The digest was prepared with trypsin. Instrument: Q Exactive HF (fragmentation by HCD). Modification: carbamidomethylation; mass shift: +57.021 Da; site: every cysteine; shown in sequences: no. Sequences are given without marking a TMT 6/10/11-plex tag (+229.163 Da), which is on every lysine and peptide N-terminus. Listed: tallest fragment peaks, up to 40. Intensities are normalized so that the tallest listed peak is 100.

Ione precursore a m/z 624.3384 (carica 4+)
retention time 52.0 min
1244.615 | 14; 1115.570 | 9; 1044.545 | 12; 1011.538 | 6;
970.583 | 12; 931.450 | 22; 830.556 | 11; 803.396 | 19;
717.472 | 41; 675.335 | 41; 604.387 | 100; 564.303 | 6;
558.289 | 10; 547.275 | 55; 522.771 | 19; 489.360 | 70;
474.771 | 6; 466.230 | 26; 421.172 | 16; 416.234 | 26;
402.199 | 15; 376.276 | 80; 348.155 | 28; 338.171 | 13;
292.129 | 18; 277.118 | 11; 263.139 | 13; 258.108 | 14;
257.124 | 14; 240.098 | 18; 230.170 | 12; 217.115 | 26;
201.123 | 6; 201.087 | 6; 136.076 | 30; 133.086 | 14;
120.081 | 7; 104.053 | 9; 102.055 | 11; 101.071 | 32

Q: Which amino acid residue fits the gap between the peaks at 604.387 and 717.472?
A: The gap is 113.085, which matches leucine or isoleucine (L/I), residue mass 113.084.

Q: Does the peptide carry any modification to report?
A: None to report.

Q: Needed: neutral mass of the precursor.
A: Evaluating 4 × (m/z − 1.00728) gives 2493.324 Da.

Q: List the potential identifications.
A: DAMQQQLAEYQELLDIK
Confidence: very high

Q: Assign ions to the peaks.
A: 101.071: imm. Q, 102.055: imm. E, 104.053: imm. M, 136.076: imm. Y, 201.087: internal AE, 230.170: whole tag, 240.098: internal QE-18, 257.124: internal QQ, 258.108: internal QE, 292.129: internal YQ, 376.276: y1, 416.234: b2, 421.172: internal EYQ, 489.360: y2, 547.275: b3, 604.387: y3, 675.335: b4, 717.472: y4, 803.396: b5, 830.556: y5, 931.450: b6, 1044.545: b7, 1115.570: b8, 1244.615: b9

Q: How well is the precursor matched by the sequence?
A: Computed m/z 624.3370, giving +2.2 ppm error.

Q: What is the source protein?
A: Lamin B2 (Lmnb2, D3ZLC1), residues 361 to 377.